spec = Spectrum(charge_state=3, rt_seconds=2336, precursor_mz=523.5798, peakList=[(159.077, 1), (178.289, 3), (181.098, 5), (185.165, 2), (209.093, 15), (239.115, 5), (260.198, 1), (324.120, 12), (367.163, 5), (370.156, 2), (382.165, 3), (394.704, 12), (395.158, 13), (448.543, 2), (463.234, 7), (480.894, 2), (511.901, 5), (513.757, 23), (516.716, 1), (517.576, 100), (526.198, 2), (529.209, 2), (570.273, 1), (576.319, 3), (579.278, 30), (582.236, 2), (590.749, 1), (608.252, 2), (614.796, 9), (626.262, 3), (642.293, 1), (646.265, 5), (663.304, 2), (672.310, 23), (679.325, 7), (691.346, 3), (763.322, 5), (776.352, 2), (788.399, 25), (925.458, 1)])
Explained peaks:
m/z 260.198: y2
m/z 576.319: y5
m/z 691.346: y6
m/z 788.399: y7
m/z 394.704: y7++
m/z 925.458: y8
m/z 463.234: y8++
m/z 513.757: y9++
m/z 579.278: y10++
m/z 614.796: y11++
m/z 672.310: y12++
m/z 448.543: y12+++
m/z 480.894: y13+++
m/z 570.273: y10-H2O++
m/z 663.304: y12-H2O++
m/z 209.093: b2-NH3
m/z 324.120: b3-NH3
m/z 395.158: b4-NH3
m/z 526.198: b5-NH3
m/z 626.262: b6-H2O
m/z 763.322: b7-H2O
m/z 382.165: b7-H2O++
m/z 516.716: b10-H2O++
m/z 582.236: b11-H2O++
m/z 646.265: b12-H2O++
m/z 517.576: parent-H2O+++
m/z 239.115: int(TH)
m/z 370.156: int(MTH)
m/z 529.209: int(PDGMQ)
m/z 642.293: int(PDGMQI)
Interpretation: QPDAMTHPDGMQIK (99%)
Molecular formula: C65H105N19O22S2
Precursor error: +3.4 ppm
Matched intensity: 91%
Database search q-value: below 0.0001
Protein: cAMP-activated global transcriptional regulator CRP (crp, P0ACK0)
Location: 154-167
Protein's organism: Escherichia coli
Order not fixed by the main ion series: G10-Q12, I13-K14

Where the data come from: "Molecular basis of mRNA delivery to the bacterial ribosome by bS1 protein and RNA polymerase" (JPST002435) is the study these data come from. Origin (species): Escherichia coli. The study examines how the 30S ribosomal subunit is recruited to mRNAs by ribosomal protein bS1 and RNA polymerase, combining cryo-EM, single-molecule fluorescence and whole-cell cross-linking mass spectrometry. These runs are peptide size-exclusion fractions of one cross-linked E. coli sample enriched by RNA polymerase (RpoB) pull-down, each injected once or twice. Conditions of this sample: fraction: peptide SEC fraction 10. Proteins were proteolysed with trypsin. Recorded with HCD fragmentation (instrument: Orbitrap Fusion Lumos).